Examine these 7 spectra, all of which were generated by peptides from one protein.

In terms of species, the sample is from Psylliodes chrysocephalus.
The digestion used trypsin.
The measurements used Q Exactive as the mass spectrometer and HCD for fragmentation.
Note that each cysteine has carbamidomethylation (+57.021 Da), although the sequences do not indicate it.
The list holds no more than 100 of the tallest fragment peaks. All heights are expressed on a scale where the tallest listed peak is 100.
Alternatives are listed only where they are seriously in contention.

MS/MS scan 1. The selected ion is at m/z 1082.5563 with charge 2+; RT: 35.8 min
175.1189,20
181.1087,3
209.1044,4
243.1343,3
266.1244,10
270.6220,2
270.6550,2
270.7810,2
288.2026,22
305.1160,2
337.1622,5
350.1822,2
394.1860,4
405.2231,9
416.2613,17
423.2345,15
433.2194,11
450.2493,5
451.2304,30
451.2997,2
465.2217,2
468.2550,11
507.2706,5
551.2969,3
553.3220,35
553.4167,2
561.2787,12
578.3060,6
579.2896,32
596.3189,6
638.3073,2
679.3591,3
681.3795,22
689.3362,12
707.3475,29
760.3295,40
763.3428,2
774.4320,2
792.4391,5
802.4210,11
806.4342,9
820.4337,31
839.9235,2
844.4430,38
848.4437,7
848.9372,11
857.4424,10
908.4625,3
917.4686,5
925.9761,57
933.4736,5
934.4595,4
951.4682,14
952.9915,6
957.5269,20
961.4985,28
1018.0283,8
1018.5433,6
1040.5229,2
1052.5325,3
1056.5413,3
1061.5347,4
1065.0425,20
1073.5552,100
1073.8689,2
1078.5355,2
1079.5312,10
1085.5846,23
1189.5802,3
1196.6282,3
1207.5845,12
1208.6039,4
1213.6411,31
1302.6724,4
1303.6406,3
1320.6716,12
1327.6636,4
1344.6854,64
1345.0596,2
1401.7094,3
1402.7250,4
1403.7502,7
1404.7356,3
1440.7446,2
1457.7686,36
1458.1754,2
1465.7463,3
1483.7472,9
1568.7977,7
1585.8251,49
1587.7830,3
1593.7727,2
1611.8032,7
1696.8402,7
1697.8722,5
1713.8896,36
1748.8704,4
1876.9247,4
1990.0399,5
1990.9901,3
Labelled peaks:
- 1073.5552: precursor-H2O++
- 1344.6854: y10
- 925.9761: y14++
- 1585.8251: y12
- 844.4430: y6
- 1457.7686: y11
- 1713.8896: y13
- 553.3220: y4
- 579.2896: b5
- 820.4337: b7
- 1213.6411: y9
- 451.2304: b4
- 707.3475: b6
- 961.4985: y15++
- 1085.5846: y8
- 288.2026: y2
- 681.3795: y5
- 957.5269: y7
- 175.1189: y1
- 416.2613: y3
- 423.2345: a4
- 951.4682: b8
- 1320.6716: b11
- 689.3362: b6-H2O
- 561.2787: b5-H2O
- 1207.5845: b10
- 848.9372: y13-NH3++
- 433.2194: b4-H2O
- 802.4210: b7-H2O
- 857.4424: y13++
- 266.1244: int. HQ
- 1079.5312: b9
- 1483.7472: b12
- 1018.0283: y16++
- 1568.7977: y12-NH3
- 1611.8032: b13
- 952.9915: y15-NH3++
- 917.4686: y14-NH3++
- 450.2493: int. LAHQ
- 337.1622: int. AHQ
- 507.2706: int. HQQI
- 792.4391: a7
- 1327.6636: y10-NH3
- 1302.6724: b11-H2O
- 209.1044: int. AH
- 1748.8704: b14
- 394.1860: int. HQQ
- 1876.9247: b15
- 181.1087: int. AH-CO
- 1196.6282: y9-NH3
- 243.1343: b2
- 551.2969: a5
- 1303.6406: b11-NH3
- 1189.5802: b10-H2O
- 1440.7446: y11-NH3
- 465.2217: int. AHQQ
- 1593.7727: b13-H2O
Sequences that fit:
  ELAHQQIMQQIYQHQLR - near certain

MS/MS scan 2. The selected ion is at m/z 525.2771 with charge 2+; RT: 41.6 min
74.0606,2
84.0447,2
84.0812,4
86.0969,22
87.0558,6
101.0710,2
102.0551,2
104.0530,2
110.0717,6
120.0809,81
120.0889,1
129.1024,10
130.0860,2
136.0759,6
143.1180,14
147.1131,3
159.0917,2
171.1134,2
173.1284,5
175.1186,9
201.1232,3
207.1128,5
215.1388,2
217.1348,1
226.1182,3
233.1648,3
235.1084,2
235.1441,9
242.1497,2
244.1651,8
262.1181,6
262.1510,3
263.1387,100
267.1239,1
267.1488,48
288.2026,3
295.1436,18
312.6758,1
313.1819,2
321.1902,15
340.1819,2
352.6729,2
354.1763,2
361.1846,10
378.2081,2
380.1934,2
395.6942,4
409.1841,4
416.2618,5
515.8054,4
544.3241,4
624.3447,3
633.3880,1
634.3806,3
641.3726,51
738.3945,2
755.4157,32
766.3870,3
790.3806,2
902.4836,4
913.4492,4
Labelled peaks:
- 120.0809: F immonium
- 641.3726: y5
- 267.1488: a2
- 755.4157: y6
- 86.0969: L/I immonium
- 295.1436: b2
- 321.1902: y5++
- 175.1186: y1
- 262.1181: int. FN
- 87.0558: N immonium
- 416.2618: y3
- 544.3241: y4
- 902.4836: y7
- 409.1841: b3
- 624.3447: y5-NH3
- 288.2026: y2
- 226.1182: int. PQ
- 242.1497: int. QL
- 101.0710: Q immonium
- 378.2081: y6++
- 738.3945: y6-NH3
- 84.0447: Q-NH3 immonium
- 354.1763: int. PQQ
- 312.6758: y5-NH3++
Sequences that fit:
  FFNPQQLR - very likely

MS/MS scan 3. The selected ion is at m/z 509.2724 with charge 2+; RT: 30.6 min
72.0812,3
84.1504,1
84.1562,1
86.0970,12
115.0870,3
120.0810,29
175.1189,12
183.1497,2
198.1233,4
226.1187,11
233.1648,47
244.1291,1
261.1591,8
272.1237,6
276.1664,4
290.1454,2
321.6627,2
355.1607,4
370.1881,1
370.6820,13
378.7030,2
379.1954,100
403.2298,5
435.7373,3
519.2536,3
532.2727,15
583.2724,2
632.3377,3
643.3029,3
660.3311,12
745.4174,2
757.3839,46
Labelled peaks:
- 379.1954: y6++
- 233.1648: a2
- 757.3839: y6
- 120.0810: F immonium
- 532.2727: y4
- 370.6820: y6-NH3++
- 660.3311: y5
- 86.0970: L/I immonium
- 175.1189: y1
- 226.1187: int. PQ
- 261.1591: b2
- 403.2298: y3
- 198.1233: int. PQ-CO
- 355.1607: int. PQE
- 643.3029: y5-NH3
- 435.7373: y7++
- 321.6627: y5-H2O++
- 583.2724: int. PQEID
- 290.1454: y2
- 370.1881: y6-H2O++
Sequences that fit:
  FLPQEIDR - near certain

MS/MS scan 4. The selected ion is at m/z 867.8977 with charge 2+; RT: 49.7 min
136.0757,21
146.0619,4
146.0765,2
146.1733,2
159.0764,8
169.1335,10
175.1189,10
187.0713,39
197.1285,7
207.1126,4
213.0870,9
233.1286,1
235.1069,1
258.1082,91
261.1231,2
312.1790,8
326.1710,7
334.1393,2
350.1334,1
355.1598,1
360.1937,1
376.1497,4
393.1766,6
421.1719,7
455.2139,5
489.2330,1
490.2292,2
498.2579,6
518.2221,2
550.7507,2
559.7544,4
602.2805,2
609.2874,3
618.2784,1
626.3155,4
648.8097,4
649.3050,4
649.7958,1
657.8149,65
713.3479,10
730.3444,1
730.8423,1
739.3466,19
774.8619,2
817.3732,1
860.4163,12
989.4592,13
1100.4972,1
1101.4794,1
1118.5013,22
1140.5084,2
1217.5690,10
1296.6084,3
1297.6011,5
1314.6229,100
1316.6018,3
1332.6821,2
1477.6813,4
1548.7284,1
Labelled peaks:
- 1314.6229: y10
- 258.1082: b3
- 657.8149: y10++
- 187.0713: b2
- 1118.5013: y8
- 136.0757: Y immonium
- 739.3466: y11++
- 989.4592: y7
- 860.4163: y6
- 713.3479: y5
- 169.1335: int. PV-CO
- 1217.5690: y9
- 175.1189: y1
- 159.0764: a2
- 312.1790: y2
- 197.1285: int. PV
- 326.1710: int. PVE
- 421.1719: b4
- 498.2579: y3
- 393.1766: a4
- 455.2139: int. PVEE
- 1297.6011: y10-NH3
- 649.3050: y10-NH3++
- 648.8097: y10-H2O++
- 559.7544: y8++
- 207.1126: int. AY-CO
- 1477.6813: y11
- 626.3155: y4
- 609.2874: y9++
- 1296.6084: y10-H2O
- 518.2221: b5
- 602.2805: int. PVEEF
- 261.1231: int. YP
- 490.2292: a5
- 774.8619: y12++
- 550.7507: y8-H2O++
- 235.1069: int. AY
- 1101.4794: y8-NH3
- 360.1937: int. YPV
- 730.8423: y11-H2O++ iso1
- 233.1286: int. YP-CO
- 1100.4972: y8-H2O
- 489.2330: int. YPVE
- 1548.7284: y12
- 730.3444: y11-H2O++
Sequences that fit:
  DAAYPVEEFSQWHR - near certain

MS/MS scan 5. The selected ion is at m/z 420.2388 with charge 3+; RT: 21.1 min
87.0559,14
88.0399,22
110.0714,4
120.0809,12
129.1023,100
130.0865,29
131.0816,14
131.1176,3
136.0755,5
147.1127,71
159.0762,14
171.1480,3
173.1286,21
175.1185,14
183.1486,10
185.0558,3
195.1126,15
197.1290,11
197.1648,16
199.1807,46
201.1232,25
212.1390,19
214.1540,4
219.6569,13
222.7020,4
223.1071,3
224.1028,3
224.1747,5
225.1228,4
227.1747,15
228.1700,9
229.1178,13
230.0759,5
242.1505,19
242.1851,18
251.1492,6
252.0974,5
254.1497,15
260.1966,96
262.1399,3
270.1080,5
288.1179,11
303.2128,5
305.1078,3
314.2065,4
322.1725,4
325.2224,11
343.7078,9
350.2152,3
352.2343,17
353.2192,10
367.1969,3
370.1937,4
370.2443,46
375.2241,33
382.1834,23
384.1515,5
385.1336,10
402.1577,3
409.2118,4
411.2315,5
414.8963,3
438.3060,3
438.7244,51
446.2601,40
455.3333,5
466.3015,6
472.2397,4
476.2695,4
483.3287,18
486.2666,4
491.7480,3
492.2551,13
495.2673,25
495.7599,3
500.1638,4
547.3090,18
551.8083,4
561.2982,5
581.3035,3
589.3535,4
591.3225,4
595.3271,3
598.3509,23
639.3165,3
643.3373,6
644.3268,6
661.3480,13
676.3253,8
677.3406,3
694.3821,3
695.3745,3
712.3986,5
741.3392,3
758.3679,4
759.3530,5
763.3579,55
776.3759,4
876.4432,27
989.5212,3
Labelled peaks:
- 129.1023: y1-H2O
- 260.1966: y2
- 147.1127: y1
- 370.2443: b3
- 446.2601: y4
- 375.2241: y3
- 130.0865: y1-NH3
- 598.3509: b5
- 88.0399: D immonium
- 547.3090: y5
- 483.3287: b4
- 242.1851: b2
- 352.2343: b3-H2O
- 87.0559: N immonium
- 661.3480: y6
- 288.1179: int. TAD
- 353.2192: b3-NH3
- 644.3268: y6-NH3
- 466.3015: b4-NH3
- 643.3373: y6-H2O
- 270.1080: int. TAD-H2O
- 224.1747: b2-H2O
- 712.3986: b6
- 759.3530: y7-NH3
- 455.3333: a4
- 322.1725: y6-H2O++
- 758.3679: y7-H2O
- 776.3759: y7
- 694.3821: b6-H2O
- 695.3745: b6-NH3
- 491.7480: b9-NH3++
Sequences that fit:
  KIQIDNTADIK - near certain

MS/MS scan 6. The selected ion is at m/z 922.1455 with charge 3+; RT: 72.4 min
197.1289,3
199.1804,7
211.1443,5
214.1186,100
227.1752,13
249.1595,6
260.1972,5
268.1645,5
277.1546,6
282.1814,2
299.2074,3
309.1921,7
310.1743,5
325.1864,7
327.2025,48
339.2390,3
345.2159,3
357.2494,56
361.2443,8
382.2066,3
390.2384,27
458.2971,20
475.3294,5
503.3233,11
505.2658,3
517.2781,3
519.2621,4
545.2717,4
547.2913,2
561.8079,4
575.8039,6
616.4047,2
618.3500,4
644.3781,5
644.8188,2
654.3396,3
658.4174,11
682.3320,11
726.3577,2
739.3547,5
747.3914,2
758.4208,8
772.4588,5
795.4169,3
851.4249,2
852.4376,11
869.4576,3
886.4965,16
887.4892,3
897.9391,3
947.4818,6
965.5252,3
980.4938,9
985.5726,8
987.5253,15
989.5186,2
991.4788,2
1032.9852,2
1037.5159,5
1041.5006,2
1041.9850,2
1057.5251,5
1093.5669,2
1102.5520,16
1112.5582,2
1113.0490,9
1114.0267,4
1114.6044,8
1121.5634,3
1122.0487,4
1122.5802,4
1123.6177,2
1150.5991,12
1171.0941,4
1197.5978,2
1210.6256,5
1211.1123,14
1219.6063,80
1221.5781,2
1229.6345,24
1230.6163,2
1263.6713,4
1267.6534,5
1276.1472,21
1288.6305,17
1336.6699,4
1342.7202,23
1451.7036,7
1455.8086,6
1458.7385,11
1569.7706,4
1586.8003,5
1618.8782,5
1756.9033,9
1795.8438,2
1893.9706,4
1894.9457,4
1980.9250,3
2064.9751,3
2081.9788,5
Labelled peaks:
- 214.1186: b2
- 1219.6063: y21++
- 357.2494: y3
- 327.2025: b3
- 1276.1472: y22++
- 458.2971: y4
- 1288.6305: y10
- 1102.5520: y9
- 987.5253: y8
- 1211.1123: y21-NH3++
- 682.3320: int. PVQGYH
- 1458.7385: y12
- 1756.9033: y15
- 1113.0490: y19-NH3++
- 758.4208: y6
- 325.1864: int. PVQ
- 309.1921: b3-H2O
- 947.4818: y16++
- 1057.5251: y18++
- 211.1443: int. LP
- 644.3781: y5
- 1267.6534: y22-NH3++
- 260.1972: y2
- 1586.8003: y13
- 310.1743: b3-NH3
- 545.2717: int. PVQGY
- 1171.0941: y20++
- 1569.7706: y13-NH3
- 1893.9706: y16
- 1121.5634: y19++
- 197.1289: int. PV
- 869.4576: y7-NH3
- 339.2390: y3-H2O
- 382.2066: int. PVQG
- 299.2074: a3
- 1112.5582: y19-H2O++
- 644.8188: y10++
Sequences that fit:
  NVLPVQGYHGIQGLWDTQNWTPLK - near certain

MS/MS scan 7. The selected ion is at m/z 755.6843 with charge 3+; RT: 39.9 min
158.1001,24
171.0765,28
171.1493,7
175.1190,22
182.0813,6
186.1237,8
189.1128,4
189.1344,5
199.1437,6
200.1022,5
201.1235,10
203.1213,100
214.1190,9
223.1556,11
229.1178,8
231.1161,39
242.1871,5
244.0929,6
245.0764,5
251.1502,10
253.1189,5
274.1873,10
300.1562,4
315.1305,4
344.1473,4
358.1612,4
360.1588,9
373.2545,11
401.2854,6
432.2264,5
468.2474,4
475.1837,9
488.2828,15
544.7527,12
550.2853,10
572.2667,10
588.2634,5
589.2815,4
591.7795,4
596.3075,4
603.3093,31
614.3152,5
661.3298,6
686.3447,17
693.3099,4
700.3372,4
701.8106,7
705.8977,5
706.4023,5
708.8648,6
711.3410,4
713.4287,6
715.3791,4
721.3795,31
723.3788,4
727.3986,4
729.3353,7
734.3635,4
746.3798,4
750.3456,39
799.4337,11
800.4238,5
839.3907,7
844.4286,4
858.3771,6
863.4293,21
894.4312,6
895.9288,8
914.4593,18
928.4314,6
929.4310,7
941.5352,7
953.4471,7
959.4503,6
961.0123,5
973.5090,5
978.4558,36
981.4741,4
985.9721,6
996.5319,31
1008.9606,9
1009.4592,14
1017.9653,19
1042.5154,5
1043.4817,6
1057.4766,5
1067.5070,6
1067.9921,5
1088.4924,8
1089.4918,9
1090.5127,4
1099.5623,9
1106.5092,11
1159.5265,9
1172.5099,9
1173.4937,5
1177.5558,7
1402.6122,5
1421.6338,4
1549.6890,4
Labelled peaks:
- 203.1213: a2
- 750.3456: y6
- 231.1161: b2
- 978.4558: y8
- 603.3093: y5
- 175.1190: y1
- 863.4293: y7
- 1017.9653: y17++
- 914.4593: y8-CH4SO
- 686.3447: y6-CH4SO
- 488.2828: y4
- 1009.4592: y17-NH3++
- 544.7527: b9++
- 799.4337: y7-CH4SO
- 373.2545: y3
- 1106.5092: y9
- 201.1235: int. VE-CO
- 274.1873: y2
- 1089.4918: y9-NH3
- 1159.5265: b10
- 475.1837: b4
- 360.1588: b3
- 1008.9606: y17-H2O++
- 1088.4924: b9
- 229.1178: int. VE
- 895.9288: y15++
- 701.8106: b12++
- 1177.5558: y10
- 839.3907: y14++
- 171.1493: int. VV-CO
- 953.4471: y16++
- 244.0929: int. QD
- 1067.5070: y18++
- 199.1437: int. VV
- 985.9721: y17-CH4SO++
- 959.4503: b8
- 242.1871: int. LK
- 588.2634: b5
- 1402.6122: b12
- 1042.5154: y9-CH4SO
- 200.1022: int. AQ
- 245.0764: int. ED
- 1549.6890: y13
- 844.4286: b7
- 589.2815: y10++
- 1421.6338: y12
- 358.1612: int. EDL
- 344.1473: int. VED
- 315.1305: int. AQD
Sequences that fit:
  MVEDLKQDEAQDLM(+15.99)DDVVR - near certain

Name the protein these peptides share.
Uncharacterized protein (PSYICH_LOCUS1702, A0A9P0CBI3).

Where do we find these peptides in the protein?
KIQIDNTADIK (67-77), MVEDLKQDEAQDLMDDVVR (151-169), DAAYPVEEFSQWHR (175-188), NVLPVQGYHGIQGLWDTQNWTPLK (206-229), ELAHQQIMQQIYQHQLR (263-279), FFNPQQLR (301-308), FLPQEIDR (339-346).

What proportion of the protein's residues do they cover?
Coverage by residue: 101 of 375 (27%).